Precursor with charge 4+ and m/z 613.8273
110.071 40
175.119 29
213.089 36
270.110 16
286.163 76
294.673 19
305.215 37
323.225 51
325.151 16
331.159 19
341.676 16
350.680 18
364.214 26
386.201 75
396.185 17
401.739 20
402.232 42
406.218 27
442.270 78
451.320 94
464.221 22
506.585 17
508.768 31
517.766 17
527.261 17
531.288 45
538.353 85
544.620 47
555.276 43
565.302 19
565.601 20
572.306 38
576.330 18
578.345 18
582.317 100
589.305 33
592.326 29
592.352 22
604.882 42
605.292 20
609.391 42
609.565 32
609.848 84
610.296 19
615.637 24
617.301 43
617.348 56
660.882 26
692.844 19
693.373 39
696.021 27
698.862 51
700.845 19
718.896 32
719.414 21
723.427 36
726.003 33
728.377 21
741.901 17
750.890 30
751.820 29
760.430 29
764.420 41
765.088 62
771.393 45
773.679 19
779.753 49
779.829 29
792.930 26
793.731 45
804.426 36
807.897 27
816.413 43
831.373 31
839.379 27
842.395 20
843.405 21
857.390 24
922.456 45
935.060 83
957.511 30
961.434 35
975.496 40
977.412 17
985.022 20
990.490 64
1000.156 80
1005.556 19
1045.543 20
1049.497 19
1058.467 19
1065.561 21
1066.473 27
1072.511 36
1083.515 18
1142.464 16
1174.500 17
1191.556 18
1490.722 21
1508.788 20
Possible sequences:
1. (tmtpro)-HEEAPGHRPTTNPN(deam)ASK(tmtpro) | 85%
Formula: C92[13C]14H168N28[15N]4O34
Calculated monoisotopic mass: 2451.2752 Da
Taxon: Homo sapiens
Residues whose order the peaks leave open: H7-N12, P13-N14
Labelled peaks:
110.071	immonium H
286.163	b2²⁺
305.215	whole tag
341.676	b3-H2O²⁺
350.680	b3²⁺
386.201	b4²⁺
402.232	y5-H2O²⁺
442.270	b1
451.320	y1
538.353	y2
544.620	b12³⁺
592.352	y3-NH3
609.391	y3
609.565	parent-NH3⁴⁺
750.890	b11-NH3²⁺
764.420	y11²⁺
771.393	b4
792.930	y12²⁺
807.897	b12-NH3²⁺
816.413	b12²⁺
922.456	b14²⁺

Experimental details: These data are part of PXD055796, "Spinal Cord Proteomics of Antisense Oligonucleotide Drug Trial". Biological source: Homo sapiens. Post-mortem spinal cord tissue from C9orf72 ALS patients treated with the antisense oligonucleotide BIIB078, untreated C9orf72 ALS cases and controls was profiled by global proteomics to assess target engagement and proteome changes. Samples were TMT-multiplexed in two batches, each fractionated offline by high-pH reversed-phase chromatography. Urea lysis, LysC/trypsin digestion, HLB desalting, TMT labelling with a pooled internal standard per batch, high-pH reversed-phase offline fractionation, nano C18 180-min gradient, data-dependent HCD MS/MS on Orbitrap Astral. Sample details: run type: fraction series; material: spinal cord tissue; extract: high-pH reversed-phase peptide fraction; fraction: 56. The peptides come from proteins digested with trypsin. The instrument was Orbitrap Astral, and the fragmentation method was HCD.